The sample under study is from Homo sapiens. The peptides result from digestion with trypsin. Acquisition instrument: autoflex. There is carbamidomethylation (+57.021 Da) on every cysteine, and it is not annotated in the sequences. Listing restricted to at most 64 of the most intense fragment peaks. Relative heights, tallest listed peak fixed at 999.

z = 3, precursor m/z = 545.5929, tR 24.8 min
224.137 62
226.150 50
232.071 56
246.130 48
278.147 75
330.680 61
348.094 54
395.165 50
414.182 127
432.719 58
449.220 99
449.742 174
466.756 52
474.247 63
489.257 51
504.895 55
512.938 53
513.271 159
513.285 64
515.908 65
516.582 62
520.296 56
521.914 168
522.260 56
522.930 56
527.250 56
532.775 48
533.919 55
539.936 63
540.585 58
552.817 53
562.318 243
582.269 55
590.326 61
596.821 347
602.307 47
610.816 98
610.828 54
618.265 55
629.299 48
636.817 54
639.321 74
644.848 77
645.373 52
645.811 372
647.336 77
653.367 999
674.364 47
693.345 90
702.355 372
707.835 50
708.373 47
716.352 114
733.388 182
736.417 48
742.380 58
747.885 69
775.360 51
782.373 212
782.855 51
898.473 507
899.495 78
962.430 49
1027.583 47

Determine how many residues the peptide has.
Number of residues: 13.

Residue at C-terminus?
The residue is lysine (K).

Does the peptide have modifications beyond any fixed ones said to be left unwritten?
Yes. Mods: phosphorylation on S4.

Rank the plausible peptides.
ACIS[Phospho]PKPQKPWDK, 99%

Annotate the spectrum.
653.367 = y11-H3PO4 2+, 898.473 = y7, 645.811 = y10 2+, 702.355 = y11 2+, 596.821 = y10-H3PO4 2+, 562.318 = y9 2+, 782.373 = y12 2+, 733.388 = y12-H3PO4 2+, 449.742 = y7 2+, 521.914 = y12 3+, 414.182 = b4-H3PO4, 693.345 = y11-H2O 2+, 639.321 = b6-H3PO4, 432.719 = b8-H3PO4 2+, 232.071 = b2, 636.817 = y10-H2O 2+, 512.938 = precursor-H3PO4 3+, 962.430 = b8